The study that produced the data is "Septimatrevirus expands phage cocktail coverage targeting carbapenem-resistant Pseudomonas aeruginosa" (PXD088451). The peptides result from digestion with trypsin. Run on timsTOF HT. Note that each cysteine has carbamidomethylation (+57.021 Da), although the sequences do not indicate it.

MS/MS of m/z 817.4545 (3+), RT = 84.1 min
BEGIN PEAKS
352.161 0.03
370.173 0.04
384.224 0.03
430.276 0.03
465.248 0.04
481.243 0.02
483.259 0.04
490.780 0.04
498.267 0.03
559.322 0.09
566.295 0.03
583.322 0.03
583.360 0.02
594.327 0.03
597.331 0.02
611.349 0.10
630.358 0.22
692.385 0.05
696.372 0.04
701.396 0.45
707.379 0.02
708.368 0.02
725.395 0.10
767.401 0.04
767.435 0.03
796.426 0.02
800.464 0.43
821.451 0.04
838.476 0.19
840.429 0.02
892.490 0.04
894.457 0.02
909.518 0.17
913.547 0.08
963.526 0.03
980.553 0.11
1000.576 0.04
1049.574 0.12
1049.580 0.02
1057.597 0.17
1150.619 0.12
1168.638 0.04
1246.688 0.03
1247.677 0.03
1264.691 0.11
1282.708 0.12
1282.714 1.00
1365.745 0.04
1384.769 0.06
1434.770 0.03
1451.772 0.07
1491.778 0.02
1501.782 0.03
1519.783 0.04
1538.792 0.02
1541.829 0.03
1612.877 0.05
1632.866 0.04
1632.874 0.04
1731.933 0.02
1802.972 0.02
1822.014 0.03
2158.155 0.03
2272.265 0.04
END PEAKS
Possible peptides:
#1 AALGANINLAASTPQGSLVAAEAIAR (near certain, 99%)
Modifications: none | Chemical formula: C105H180N32O35 | Theoretical neutral mass: 2449.3289 Da | Error: +5.2 ppm | Cleavages seen: 17 of 25 | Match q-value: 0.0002 | Observed mass: 2449.342 Da | Residues whose order the peaks leave open: A1-A5, P14-Q15, A23-R26
Explained peaks:
- 370.17: internal PQGS
- 384.22: b5
- 430.28: y4
- 481.24: b6-NH3
- 483.26: internal PQGSL
- 498.27: b6
- 559.32: y5
- 583.36: a7
- 594.33: b7-NH3
- 611.35: b7
- 630.36: y6
- 692.39: y14++
- 701.40: y7
- 707.38: b8-H2O
- 708.37: b8-NH3
- 725.40: b8
- 800.46: y8
- 821.45: b9-NH3
- 838.48: b9
- 892.49: b10-NH3
- 909.52: b10
- 913.55: y9
- 963.53: b11-NH3
- 980.55: b11
- 1000.58: y10
- 1049.57: b12-H2O
- 1057.60: y11
- 1150.62: b13-H2O
- 1168.64: b13
- 1247.68: b14-H2O
- 1264.69: y13-H2O
- 1282.71: y13
- 1365.75: y14-H2O
- 1519.78: b17-H2O
- 1541.83: y16
- 1612.88: y17
- 1632.87: b18-H2O
- 1731.93: b19-H2O
- 1802.97: b20-H2O